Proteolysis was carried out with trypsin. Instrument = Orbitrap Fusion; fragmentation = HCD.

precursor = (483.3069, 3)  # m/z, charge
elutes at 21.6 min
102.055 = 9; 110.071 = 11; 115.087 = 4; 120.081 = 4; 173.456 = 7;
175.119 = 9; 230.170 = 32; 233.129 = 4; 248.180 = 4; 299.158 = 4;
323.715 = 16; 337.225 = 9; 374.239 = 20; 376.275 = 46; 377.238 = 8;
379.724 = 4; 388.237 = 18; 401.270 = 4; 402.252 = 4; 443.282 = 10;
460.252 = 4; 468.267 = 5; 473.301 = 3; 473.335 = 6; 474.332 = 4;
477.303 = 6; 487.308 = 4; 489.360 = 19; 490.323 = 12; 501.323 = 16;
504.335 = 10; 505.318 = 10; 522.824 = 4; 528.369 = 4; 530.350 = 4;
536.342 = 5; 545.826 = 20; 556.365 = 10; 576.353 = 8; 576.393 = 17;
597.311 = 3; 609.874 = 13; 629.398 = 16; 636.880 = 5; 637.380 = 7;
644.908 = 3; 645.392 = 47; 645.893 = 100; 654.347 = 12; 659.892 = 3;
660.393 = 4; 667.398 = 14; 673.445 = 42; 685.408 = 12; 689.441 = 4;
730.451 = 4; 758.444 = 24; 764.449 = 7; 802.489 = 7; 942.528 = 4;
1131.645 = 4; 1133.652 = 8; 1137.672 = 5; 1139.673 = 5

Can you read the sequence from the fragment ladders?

Given a precursor m/z of 483.3069 and a charge of 3+, the neutral mass equals 1446.899 Da.

y ions: C-terminus first, starting mass water plus a proton (19.018):
y1 376.275: +357.257 = K(+229.16)
y2 489.360: +113.085 = L/I
y3 576.393: +87.033 = S
y4 673.445: +97.052 = P
y5 802.489: +129.044 = E
The whole peptide (MH+) lies 645.42 above the last y ion, matching a gap (residues unknown)

b ions in order from the N-terminus, measured from a proton (1.007):
b1 377.238: +376.231 = F with the terminal +229.16
b2 490.323: +113.085 = L/I

b 490.323 plus y 802.489 differs from the neutral mass plus two protons by 156.10 = R

Calculated mass 1446.896 Da; matched peptide [+229.1629]-FIREPSLK[+229.1629]. Note that the steps do not separate L from I.

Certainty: 0.99
Fragment annotation: 102.06 [imm(E)]; 120.08 [imm(F)]; 230.17 [tag ion]; 323.72 [b3²⁺]; 337.23 [y4²⁺]; 376.28 [y1]; 377.24 [b1]; 379.72 [b4-NH3²⁺]; 388.24 [b4²⁺]; 477.30 [p-H2O³⁺]; 489.36 [y2]; 490.32 [b2]; 536.34 [y7²⁺]; 576.39 [y3]; 629.40 [b3-NH3]; 673.45 [y4]; 758.44 [b4-NH3]; 802.49 [y5]; 942.53 [b6-NH3]